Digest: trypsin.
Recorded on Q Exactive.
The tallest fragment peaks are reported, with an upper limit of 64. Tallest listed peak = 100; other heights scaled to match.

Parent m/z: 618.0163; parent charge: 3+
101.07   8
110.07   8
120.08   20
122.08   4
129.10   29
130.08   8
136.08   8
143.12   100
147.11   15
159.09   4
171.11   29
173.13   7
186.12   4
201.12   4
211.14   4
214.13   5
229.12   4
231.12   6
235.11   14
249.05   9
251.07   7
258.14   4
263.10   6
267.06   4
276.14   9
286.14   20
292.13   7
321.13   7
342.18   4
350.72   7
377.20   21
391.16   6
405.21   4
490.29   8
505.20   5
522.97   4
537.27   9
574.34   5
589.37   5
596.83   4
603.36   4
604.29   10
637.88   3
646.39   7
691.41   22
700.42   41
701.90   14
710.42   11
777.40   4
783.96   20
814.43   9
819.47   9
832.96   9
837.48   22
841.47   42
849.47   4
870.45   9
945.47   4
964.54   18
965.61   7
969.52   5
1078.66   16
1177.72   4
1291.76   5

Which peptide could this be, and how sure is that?
GLDFQNVLKHPLITEK (very strong, 99%)

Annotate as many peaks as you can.
- 143.12: a2
- 841.47: y14^2+
- 700.42: y6
- 171.11: b2
- 129.10: y1-H2O
- 837.48: y7
- 377.20: y3
- 783.96: y13^2+
- 120.08: immonium F
- 286.14: b3
- 1078.66: y9
- 147.11: y1
- 235.11: int DF-CO
- 701.90: y12-NH3^2+
- 710.42: y12^2+
- 832.96: y14-NH3^2+
- 819.47: y7-H2O
- 110.07: immonium H
- 490.29: y4
- 646.39: y11^2+
- 350.72: y6^2+
- 391.16: int DFQ
- 263.10: int DF
- 1291.76: y11
- 589.37: y10^2+
- 505.20: int DFQN
- 229.12: int LD
- 603.36: y5
- 211.14: int PL
- 258.14: a3
- 1177.72: y10
- 201.12: int LD-CO
- 522.97: y13^3+
- 342.18: int QNV
- 637.88: y11-NH3^2+